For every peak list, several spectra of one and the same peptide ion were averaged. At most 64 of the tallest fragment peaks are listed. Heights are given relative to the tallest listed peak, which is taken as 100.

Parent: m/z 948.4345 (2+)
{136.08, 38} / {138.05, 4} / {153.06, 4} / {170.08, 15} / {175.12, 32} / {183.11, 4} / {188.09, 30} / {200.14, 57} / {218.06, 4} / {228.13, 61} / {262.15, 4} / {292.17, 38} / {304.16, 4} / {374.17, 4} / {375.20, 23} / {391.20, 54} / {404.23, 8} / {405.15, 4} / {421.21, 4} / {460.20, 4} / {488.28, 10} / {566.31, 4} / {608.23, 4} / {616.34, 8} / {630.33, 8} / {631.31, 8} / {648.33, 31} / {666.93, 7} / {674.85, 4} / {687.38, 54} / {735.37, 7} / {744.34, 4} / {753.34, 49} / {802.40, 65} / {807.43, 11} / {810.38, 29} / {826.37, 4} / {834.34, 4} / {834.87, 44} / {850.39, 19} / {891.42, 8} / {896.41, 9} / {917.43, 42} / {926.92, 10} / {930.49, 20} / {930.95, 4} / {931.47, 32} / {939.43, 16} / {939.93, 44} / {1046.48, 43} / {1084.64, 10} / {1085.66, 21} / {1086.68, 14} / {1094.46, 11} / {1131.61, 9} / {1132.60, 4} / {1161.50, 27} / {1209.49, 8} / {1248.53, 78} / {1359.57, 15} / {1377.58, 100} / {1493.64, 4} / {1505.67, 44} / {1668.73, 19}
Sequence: NLYKESDEN[Deamidated]DAQIAER
Confidence in the match: confident, 99%
Also possible: none
Mods: deamidation on N9; Formula: C78H122N22O33; Theoretical neutral mass: 1894.8545 Da; Matched intensity: 79%; Protein: 1-deoxyxylulose-5-phosphate synthase YajO (yajO, P77735)
Ions assigned: immonium Y = 136.08 | y1 = 175.12 | a2 = 200.14 | b2 = 228.13 | internal YK = 292.17 | y2 = 304.16 | b3-NH3 = 374.17 | y3 = 375.20 | b3 = 391.20 | internal YKE = 421.21 | internal KESD = 460.20 | y4 = 488.28 | y5 = 616.34 | b5-H2O = 630.33 | b5-NH3 = 631.31 | b5 = 648.33 | y6 = 687.38 | b6 = 735.37 | y13-H2O(2+) = 744.34 | y13(2+) = 753.34 | y7 = 802.40 | y14(2+) = 834.87 | b7 = 850.39 | y15(2+) = 891.42 | y8 = 917.43 | parent-H2O(2+) = 939.43 | parent-NH3(2+) = 939.93 | y9 = 1046.48 | b9 = 1094.46 | y10 = 1161.50 | b10 = 1209.49 | y11 = 1248.53 | y12-H2O = 1359.57 | y12 = 1377.58 | y13 = 1505.67 | y14 = 1668.73

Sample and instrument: Taxonomy: Escherichia coli. Which fragmentation method? HCD.